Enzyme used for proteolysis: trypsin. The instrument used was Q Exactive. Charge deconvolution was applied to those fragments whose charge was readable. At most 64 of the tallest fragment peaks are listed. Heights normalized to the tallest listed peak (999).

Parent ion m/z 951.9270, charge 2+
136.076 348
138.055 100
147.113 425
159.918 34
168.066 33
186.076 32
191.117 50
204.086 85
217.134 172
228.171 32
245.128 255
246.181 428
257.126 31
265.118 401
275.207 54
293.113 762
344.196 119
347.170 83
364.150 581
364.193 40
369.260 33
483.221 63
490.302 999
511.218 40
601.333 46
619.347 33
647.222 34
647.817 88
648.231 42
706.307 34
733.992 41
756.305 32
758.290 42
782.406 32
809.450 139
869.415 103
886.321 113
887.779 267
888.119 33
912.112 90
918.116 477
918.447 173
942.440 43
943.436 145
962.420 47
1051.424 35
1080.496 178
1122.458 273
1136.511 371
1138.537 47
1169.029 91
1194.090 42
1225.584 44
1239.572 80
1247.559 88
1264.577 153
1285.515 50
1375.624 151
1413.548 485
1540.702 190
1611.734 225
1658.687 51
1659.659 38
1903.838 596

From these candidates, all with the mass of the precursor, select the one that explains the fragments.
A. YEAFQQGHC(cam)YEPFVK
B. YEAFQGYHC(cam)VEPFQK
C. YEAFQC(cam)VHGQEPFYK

Candidate A, YEAFQQGHC(cam)YEPFVK. Matched b and y ion counts: 12 for A, 5 for B and 5 for C.

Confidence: 99%
Assignments:
* 136.076 = immonium Y
* 147.113 = y1
* 217.134 = internal PF-CO
* 228.171 = y2-H2O
* 245.128 = internal PF
* 246.181 = y2
* 257.126 = internal QQ
* 265.118 = a2
* 293.113 = b2
* 344.196 = internal PFV
* 347.170 = internal AFQ
* 364.150 = b3
* 483.221 = a4
* 490.302 = y4
* 511.218 = b4
* 601.333 = y5-H2O
* 619.347 = y5
* 782.406 = y6
* 942.440 = y7
* 1136.511 = y9
* 1247.559 = y10-NH3
* 1264.577 = y10
* 1413.548 = b11